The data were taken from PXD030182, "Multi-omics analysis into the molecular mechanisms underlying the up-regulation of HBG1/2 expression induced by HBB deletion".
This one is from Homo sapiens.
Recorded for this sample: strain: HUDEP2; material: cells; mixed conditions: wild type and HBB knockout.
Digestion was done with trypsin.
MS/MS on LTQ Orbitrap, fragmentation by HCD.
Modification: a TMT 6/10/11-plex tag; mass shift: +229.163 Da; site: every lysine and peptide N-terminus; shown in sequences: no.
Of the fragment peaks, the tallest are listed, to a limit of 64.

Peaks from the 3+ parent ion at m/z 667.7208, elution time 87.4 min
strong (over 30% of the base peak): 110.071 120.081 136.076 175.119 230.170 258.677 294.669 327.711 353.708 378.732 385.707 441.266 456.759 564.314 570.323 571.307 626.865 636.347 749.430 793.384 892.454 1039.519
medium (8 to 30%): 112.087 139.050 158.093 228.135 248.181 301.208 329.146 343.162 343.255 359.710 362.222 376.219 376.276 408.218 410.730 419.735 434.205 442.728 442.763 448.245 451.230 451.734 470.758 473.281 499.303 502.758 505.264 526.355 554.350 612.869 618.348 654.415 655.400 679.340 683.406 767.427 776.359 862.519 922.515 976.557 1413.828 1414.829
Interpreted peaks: imm(R-NH3) at 112.087; imm(Y) at 136.076; y1-NH3 at 158.093; y1 at 175.119; whole tag at 230.170; b3++ at 294.669; b6-NH3++ at 448.245; b6++ at 456.759; y4 at 473.281; b8++ at 570.323; b3-NH3 at 571.307; b9-NH3++ at 618.348; b9++ at 626.865; y5 at 636.347; b10++ at 683.406; y6 at 749.430; b5-NH3 at 767.427; y7 at 862.519; y8 at 976.557; y12 at 1413.828; y12 isotope at 1414.829
Ranked matches: {"SRDPVQLNLLYVQAR": "99%"}
Monoisotopic mass: 2000.1370 Da; Backbone bonds with an ion: 8 of 14; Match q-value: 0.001; Neutral mass: 2000.141 Da; Residues whose order the peaks leave open: S1-D3, P4-Q6, V12-A14